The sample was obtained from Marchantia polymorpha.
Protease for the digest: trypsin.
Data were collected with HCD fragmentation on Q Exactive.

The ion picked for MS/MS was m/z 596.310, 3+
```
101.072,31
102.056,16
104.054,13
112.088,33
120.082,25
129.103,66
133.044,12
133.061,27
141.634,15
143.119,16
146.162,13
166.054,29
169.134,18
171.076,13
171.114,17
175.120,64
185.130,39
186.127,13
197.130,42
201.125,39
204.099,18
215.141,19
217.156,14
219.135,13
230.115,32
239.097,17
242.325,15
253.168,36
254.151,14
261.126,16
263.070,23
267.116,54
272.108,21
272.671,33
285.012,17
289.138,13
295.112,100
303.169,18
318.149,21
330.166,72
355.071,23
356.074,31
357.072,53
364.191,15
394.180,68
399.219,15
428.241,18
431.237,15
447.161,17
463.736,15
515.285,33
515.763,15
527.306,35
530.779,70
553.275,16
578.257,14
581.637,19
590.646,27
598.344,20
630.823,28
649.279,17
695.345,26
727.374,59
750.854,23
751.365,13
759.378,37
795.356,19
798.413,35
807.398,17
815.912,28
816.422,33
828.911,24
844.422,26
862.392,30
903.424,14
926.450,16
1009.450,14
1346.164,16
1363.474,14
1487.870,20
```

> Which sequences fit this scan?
{"LRQEAEAQSTEVNRR": "99%"}

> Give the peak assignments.
330.166 is internal-TEV | 530.779 is y9 2+ | 175.120 is y1 | 727.374 is b6 | 759.378 is y13 2+ | 253.168 is b2-NH3 | 798.413 is b7 | 527.306 is y4-NH3 | 112.088 is imm R-NH3 | 272.671 is y4 2+ | 101.072 is imm Q | 630.823 is y11 2+ | 590.646 is p-NH3 3+ | 695.345 is y12 2+ | 844.422 is y7-NH3 | 828.911 is y14-NH3 2+ | 750.854 is y13-NH3 2+ | 428.241 is y3-NH3 | 102.056 is imm E | 431.237 is y7 2+ | 364.191 is b6 2+ | 463.736 is b8 2+

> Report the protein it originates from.
SH3 domain-containing protein (AXG93_4201s1390, A0A176WAX3), residues 322 to 336 (not unique: other genes encoding it, 1).

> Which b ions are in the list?
b6, b7 and b8.